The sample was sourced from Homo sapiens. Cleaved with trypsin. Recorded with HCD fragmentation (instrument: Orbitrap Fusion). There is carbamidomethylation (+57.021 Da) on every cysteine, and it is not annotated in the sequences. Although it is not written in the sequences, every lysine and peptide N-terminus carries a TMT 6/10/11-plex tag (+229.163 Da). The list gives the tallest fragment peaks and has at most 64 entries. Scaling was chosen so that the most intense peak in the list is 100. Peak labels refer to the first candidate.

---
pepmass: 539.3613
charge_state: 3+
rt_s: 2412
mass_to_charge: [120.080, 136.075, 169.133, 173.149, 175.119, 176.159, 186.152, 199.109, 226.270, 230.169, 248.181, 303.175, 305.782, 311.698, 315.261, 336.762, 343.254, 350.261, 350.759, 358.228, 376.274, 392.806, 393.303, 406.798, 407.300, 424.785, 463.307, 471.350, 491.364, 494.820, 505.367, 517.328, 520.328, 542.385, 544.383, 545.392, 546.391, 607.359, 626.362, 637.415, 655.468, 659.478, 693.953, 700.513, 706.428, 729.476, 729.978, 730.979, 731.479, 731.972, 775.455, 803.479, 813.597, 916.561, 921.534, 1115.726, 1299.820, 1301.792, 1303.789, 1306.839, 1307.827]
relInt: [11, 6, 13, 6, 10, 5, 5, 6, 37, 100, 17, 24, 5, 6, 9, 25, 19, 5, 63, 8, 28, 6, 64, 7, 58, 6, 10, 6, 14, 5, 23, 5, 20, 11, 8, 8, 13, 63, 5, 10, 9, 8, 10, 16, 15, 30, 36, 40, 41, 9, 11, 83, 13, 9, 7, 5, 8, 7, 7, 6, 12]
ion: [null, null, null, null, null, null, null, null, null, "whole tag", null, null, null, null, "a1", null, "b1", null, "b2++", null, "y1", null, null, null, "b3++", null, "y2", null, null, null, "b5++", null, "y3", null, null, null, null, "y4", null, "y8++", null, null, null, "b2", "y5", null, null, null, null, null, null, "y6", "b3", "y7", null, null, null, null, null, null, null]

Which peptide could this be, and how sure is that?
LKIPVSGSK
Probability correct: 0.99
Alternatives: nothing close

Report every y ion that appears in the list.
y1, y2, y3, y4, y5, y6, y7 and y8.